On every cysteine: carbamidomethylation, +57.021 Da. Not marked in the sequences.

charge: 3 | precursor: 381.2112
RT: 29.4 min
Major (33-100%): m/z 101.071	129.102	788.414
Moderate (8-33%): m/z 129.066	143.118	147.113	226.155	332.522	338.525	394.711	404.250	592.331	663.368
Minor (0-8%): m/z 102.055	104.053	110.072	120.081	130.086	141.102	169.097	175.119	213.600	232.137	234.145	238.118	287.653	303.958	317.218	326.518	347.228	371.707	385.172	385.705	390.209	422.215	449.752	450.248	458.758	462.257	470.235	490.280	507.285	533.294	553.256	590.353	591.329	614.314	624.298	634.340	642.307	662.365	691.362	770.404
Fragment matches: 147.11 -> y1 +K | 317.22 -> y3 +GL | 404.25 -> y4 +S | 533.29 -> y5 +E | 634.34 -> y6 +T | 691.36 -> y7 +G | 788.41 -> y8 +P | 394.71 -> y8++ | 458.76 -> y9++ +K | 507.29 -> y10++ +P | 338.53 -> y10+++ | 129.07 -> b2 +GA | 129.10 -> y1-H2O | 130.09 -> y1-NH3 | 770.40 -> y8-H2O | 385.71 -> y8-H2O++ | 449.75 -> y9-H2O++ | 450.25 -> y9-NH3++ | 169.10 -> b4-NH3++ | 490.28 -> b6-H2O | 591.33 -> b7-H2O | 101.07 -> a2 | 226.16 -> PK internal | 385.17 -> PGTE internal | 102.06 -> imm. E
Top candidate: GAPKPGTESGLK - 99%
Molecular formula: C49H84N14O17
Explained intensity: 80%
Measured neutral mass: 1140.612 Da
Residues whose order the peaks leave open: G1-A2, G10-L11

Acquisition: The biological source of the sample is Mus musculus. Sample details: strain: mHippoE-2; material: hippocampal cell line lysate; extract: RNA pulldown, streptavidin-agarose, biotin elution. The protein sample was treated with trypsin for digestion. The experiment used Q Exactive HF as its mass spectrometer.